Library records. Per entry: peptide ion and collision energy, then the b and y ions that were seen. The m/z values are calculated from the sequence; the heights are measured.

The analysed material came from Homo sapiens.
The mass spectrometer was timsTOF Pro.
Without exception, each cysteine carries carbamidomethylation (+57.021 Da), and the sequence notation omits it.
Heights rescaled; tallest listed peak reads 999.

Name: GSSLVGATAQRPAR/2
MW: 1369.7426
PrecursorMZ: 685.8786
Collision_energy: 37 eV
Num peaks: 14
343.2088 945 y3+
345.1768 594 b4+
444.2453 635 b5+
499.3099 675 y4+
572.3038 554 b7+
627.3685 310 y5+
698.4056 999 y6+
799.4533 567 y7+
870.4904 945 y8+
872.4472 405 b10+
927.5119 580 y9+
1026.5803 648 y10+
1028.5483 135 b11+
1196.6382 149 b13+

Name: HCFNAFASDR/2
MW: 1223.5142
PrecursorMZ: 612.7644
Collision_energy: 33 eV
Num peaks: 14
298.0968 819 b2+
377.1779 428 y3+
445.1653 344 b3+
448.2150 307 y4+
559.2082 248 b4+
595.2834 301 y5+
630.2453 370 b5+
666.3206 999 y6+
777.3137 132 b6+
780.3635 999 y7+
848.3508 148 b7+
927.4319 656 y8+
1050.4098 58 b9+
1087.4625 840 y9+

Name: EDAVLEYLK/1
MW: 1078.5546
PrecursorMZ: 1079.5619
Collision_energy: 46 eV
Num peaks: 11
316.1139 799 b3+
415.1823 753 b4+
423.2602 768 y3+
528.2664 999 b5+
552.3028 999 y4+
657.3090 538 b6+
665.3868 845 y5+
764.4553 154 y6+
820.3723 799 b7+
835.4924 784 y7+
933.4564 184 b8+

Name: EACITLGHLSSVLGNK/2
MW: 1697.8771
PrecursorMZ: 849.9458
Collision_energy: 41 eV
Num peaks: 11
318.1772 666 y3+
361.1176 999 b3+
530.3297 317 y5+
575.2494 919 b5+
617.3617 619 y6+
704.3937 349 y7+
745.3549 159 b7+
817.4778 682 y8+
882.4138 523 b8+
1011.5582 428 y10+
1169.5619 270 b11+

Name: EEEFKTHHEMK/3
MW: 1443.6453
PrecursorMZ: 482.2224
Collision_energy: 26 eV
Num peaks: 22
259.0925 759 b2+
272.6310 845 y4++
278.1533 663 y2+
332.1529 442 b5++
341.1605 500 y5++
391.6843 365 y6++
407.1959 442 y3+
455.7318 615 y7++
529.2660 903 y8++
535.2035 432 b4+
544.2548 999 y4+
584.2569 384 b9++
593.7873 211 y9++
649.7772 423 b10++
658.3086 346 y10++
663.2985 269 b5+
681.3137 528 y5+
764.3461 221 b6+
782.3614 221 y6+
910.4564 692 y7+
1038.4640 192 b8+
1057.5248 250 y8+